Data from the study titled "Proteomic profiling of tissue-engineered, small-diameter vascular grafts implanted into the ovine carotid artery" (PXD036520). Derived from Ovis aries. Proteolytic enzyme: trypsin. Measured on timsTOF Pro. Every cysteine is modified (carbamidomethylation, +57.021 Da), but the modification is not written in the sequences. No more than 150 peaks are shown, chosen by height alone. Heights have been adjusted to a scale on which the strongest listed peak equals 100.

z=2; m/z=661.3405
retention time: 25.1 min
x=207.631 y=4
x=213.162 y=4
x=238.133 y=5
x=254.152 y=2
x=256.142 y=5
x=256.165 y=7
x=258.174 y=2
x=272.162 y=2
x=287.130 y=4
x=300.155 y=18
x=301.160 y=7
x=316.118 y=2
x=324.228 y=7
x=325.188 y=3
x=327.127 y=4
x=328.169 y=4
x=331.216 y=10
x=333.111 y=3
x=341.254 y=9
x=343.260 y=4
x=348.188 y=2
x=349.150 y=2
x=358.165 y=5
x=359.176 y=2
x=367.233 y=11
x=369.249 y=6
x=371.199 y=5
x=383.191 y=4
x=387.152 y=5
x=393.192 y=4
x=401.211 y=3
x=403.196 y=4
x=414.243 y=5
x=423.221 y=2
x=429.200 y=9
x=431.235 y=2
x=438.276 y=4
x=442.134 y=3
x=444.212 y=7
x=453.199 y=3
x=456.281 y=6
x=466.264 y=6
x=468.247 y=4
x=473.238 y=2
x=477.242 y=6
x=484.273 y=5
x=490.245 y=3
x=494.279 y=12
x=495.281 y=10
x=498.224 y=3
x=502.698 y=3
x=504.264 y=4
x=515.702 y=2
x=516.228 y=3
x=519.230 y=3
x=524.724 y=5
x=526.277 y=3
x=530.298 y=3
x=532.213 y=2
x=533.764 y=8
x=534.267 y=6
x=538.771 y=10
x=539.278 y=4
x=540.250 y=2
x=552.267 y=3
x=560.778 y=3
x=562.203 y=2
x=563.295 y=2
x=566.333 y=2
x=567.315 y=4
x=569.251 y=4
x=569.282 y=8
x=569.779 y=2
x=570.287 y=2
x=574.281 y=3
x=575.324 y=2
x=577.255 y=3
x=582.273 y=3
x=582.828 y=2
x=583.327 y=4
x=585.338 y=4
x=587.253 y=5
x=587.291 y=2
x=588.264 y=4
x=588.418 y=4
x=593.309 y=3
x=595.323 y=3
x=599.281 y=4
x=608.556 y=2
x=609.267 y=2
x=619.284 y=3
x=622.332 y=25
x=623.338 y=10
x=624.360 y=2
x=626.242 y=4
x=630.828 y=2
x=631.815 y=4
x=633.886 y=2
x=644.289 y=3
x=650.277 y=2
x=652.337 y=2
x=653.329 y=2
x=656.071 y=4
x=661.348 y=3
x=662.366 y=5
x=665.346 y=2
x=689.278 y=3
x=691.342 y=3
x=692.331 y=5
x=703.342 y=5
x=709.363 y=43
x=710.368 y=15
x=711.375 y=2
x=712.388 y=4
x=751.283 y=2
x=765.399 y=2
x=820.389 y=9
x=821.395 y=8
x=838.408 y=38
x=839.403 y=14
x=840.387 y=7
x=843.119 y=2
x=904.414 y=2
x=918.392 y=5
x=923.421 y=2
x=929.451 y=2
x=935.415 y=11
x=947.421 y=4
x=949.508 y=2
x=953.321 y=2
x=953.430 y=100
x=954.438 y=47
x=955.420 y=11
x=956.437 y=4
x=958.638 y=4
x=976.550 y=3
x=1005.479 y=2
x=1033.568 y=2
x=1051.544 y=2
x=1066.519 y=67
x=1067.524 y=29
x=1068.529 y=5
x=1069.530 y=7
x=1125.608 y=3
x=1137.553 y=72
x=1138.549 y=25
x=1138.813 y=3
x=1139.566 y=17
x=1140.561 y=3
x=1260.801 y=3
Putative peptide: ALALDESQYGVR
Certainty: near certain, 99%
Modified residues: none
Calculated monoisotopic mass: 1320.6674 Da
Share of listed intensity explained: 60%
Bond coverage: 7 of 11
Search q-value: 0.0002
Precursor neutral mass: 1320.666 Da
Peak assignments: 256.165: b3 | 300.155: int(ALD) | 301.160: int(ALD) 13C | 341.254: a4 | 349.150: int(QYG) | 369.249: b4 | 429.200: int(ALDE) | 456.281: a5 | 466.264: b5-H2O | 477.242: y4-NH3 | 484.273: b5 | 494.279: y4 | 533.764: y9++ | 534.267: y9++ 13C | 569.282: y10++ | 569.779: y10++ 13C | 622.332: y5 | 623.338: y5 13C | 652.337: precursor-H2O++ | 691.342: y6-H2O | 692.331: y6-NH3 | 709.363: y6 | 710.368: y6 13C | 711.375: y6 13C2 | 820.389: y7-H2O | 821.395: y7-H2O 13C | 838.408: y7 | 935.415: y8-H2O | 953.430: y8 | 954.438: y8 13C | 1066.519: y9 | 1067.524: y9 13C | 1068.529: y9 13C2 | 1137.553: y10 | 1138.549: y10 13C